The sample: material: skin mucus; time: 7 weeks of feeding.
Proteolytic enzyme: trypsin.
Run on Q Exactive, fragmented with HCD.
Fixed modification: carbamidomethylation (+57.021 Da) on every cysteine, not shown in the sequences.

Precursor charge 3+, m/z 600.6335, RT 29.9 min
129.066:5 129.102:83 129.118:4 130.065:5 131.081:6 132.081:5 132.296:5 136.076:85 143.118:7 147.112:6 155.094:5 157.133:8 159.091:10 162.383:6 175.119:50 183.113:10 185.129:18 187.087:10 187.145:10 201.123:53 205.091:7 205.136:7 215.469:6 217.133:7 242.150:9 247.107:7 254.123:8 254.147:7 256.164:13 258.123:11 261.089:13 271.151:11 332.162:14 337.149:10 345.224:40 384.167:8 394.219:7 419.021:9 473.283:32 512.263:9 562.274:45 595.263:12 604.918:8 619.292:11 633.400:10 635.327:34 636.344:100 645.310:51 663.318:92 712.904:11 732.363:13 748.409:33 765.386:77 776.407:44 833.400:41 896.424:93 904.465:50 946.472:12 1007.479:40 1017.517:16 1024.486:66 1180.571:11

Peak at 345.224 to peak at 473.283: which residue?
It works out to 128.059, which fits glutamine (Q) (residue mass 128.059).

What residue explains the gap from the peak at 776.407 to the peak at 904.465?
The two peaks differ by 128.058; this matches glutamine (Q), residue mass 128.059.

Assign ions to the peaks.
175.119 = y1, 345.224 = y3, 473.283 = y4, 636.344 = y5, 765.386 = y6, 896.424 = y7, 1024.486 = y8, 271.151 = b2, 562.274 = b4, 663.318 = b5, 332.162 = b5^2, 776.407 = b6, 904.465 = b7, 254.123 = b2-17, 645.310 = b5-18, 635.327 = a5, 748.409 = a6, 242.150 = int. LQ, 261.089 = int. ME, 136.076 = Y immonium

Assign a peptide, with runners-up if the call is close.
NRYQTLQMEYQGLR (confidence 99%)

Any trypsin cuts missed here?
Missed sites: 1, after R2.

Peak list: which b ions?
b2, b4, b5, b6 and b7.